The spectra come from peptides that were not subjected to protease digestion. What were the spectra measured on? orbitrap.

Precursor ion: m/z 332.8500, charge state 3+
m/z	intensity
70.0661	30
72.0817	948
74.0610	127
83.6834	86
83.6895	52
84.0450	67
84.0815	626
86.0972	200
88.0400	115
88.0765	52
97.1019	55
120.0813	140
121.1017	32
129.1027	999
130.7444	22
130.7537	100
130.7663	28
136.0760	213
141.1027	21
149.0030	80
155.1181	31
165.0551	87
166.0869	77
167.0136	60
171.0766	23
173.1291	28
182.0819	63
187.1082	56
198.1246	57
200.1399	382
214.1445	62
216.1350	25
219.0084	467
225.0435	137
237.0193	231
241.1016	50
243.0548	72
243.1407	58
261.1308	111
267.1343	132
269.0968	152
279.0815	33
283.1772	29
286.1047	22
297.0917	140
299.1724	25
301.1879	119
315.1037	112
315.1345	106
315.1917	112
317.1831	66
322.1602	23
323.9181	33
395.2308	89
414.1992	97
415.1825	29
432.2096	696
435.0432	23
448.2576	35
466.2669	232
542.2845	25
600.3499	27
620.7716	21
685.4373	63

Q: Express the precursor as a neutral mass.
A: (m/z − 1.00728) × 3 = 995.528 Da.

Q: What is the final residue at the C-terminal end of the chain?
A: F, phenylalanine.

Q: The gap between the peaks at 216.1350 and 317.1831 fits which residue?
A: A difference of 101.0481 is observed; it matches threonine (T), residue mass 101.0477.

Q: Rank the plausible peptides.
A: {"KSTDVAKTF": "99%"}

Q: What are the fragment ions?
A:
166.0869,y1
267.1343,y2
395.2308,y3
466.2669,y4
216.1350,b2
317.1831,b3
432.2096,b4
448.2576,y4-H2O
198.1246,b2-H2O
299.1724,b3-H2O
414.1992,b4-H2O
415.1825,b4-NH3
283.1772,internal-AKT-H2O
301.1879,internal-AKT
72.0817,V immonium
74.0610,T immonium
84.0815,K-NH3 immonium
88.0400,D immonium
120.0813,F immonium

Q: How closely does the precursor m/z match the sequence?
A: Calc. m/z 332.8502, error -0.6 ppm.

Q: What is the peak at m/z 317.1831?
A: The signal at m/z 317.1831 is annotated b3: the first 3 residues (KST), charge 1+.

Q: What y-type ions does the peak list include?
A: y1, y2, y3 and y4.